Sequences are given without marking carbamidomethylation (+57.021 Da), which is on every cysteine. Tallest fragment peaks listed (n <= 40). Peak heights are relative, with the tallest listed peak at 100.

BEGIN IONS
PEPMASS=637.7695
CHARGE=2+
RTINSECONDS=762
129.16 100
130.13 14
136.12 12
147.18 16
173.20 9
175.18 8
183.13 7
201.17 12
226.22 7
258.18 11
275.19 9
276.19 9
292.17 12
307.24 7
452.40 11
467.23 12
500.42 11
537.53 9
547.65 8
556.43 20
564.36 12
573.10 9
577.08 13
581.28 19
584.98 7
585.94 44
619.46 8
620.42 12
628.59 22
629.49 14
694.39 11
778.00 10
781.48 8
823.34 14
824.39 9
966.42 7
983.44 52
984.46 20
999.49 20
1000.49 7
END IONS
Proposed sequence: YKCEINCCK
Match probability: 0.99
Chemical formula: C51H83N15O17S3; Calculated mass: 1273.5254 Da; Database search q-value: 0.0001; Protein match: UPAR/Ly6 domain-containing protein (A0A913WUV1); Position in protein: 93-101; Neutral mass: 1273.524 Da; Order taken from the database: E4-N6
Matched peaks: 129.16 y1-18 | 983.44 y7 | 556.43 y8^2 | 984.46 y7 13C | 581.28 y4 or b4 | 147.18 y1 | 823.34 y6 | 467.23 y3 | 292.17 b2 | 694.39 y5 or b5 | 452.40 b3 | 275.19 b2-17 | 824.39 y6 13C | 307.24 y2 | 966.42 y7-17

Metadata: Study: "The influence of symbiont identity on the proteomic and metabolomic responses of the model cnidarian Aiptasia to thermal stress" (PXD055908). Taxon: Exaiptasia diaphana. Experimental condition: material: host tissue fraction (symbionts removed). Protease: trypsin. Instrument: Orbitrap Fusion Lumos; fragmentation: HCD. Fragments were measured at unit resolution, so match them within 0.5 m/z.